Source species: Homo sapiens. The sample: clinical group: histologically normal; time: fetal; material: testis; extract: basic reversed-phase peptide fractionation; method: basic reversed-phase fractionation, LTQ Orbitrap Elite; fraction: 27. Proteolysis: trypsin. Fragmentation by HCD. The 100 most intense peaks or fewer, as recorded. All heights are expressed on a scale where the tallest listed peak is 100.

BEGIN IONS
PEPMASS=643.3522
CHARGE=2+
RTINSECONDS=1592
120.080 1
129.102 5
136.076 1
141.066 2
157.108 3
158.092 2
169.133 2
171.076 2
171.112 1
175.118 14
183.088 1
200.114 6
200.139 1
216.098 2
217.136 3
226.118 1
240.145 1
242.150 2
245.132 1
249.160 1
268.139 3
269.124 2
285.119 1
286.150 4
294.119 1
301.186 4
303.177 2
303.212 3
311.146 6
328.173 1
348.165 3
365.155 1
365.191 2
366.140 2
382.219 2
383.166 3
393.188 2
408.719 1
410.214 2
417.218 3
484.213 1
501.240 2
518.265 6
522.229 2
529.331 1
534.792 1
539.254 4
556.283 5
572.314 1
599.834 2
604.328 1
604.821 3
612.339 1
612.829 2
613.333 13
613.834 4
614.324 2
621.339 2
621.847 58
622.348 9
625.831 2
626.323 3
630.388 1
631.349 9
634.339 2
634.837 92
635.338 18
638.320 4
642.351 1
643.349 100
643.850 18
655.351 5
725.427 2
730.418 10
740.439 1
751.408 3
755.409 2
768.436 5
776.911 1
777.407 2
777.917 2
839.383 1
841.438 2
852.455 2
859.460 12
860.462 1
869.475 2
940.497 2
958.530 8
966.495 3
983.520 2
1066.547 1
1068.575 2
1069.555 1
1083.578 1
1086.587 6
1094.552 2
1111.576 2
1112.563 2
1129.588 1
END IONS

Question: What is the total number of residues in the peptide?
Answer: A total of 10 residues.

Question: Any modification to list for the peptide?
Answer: Yes. The peptide carries the following: carbamylation on the N-terminus.

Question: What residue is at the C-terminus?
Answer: R, arginine.

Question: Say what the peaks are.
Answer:
mz,ion
157.108,y1-H2O
158.092,y1-NH3
175.118,y1
200.114,b1
216.098,internal-TN
286.150,y2-NH3
303.177,y2
311.146,b2-NH3
328.173,b2
410.214,b3-NH3
417.218,y3
501.240,y4-NH3
518.265,y4
534.792,y9-H2O^2
539.254,b4-NH3
556.283,b4
613.333,y5-H2O
614.324,y5-NH3
631.349,y5
634.339,precursor-H2O^2
634.837,precursor-NH3^2
635.338,precursor-NH3^2 13C
638.320,b5-NH3
643.349,precursor^2
643.850,precursor^2 13C
655.351,b5
730.418,y6
740.439,a6
751.408,b6-NH3
768.436,b6
852.455,b7-NH3
859.460,y7
860.462,y7 13C
869.475,b7
958.530,y8
966.495,b8-NH3
983.520,b8
1068.575,y9-H2O
1069.555,y9-NH3
1086.587,y9
1094.552,b9-NH3
1111.576,b9

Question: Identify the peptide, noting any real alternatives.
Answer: [+43.0058]-RQVEVLTNQR
How sure: confident, 99%
Other candidates: nothing close

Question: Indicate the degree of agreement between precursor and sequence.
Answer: Theoretical m/z = 643.3522, thus error = 0.0 ppm.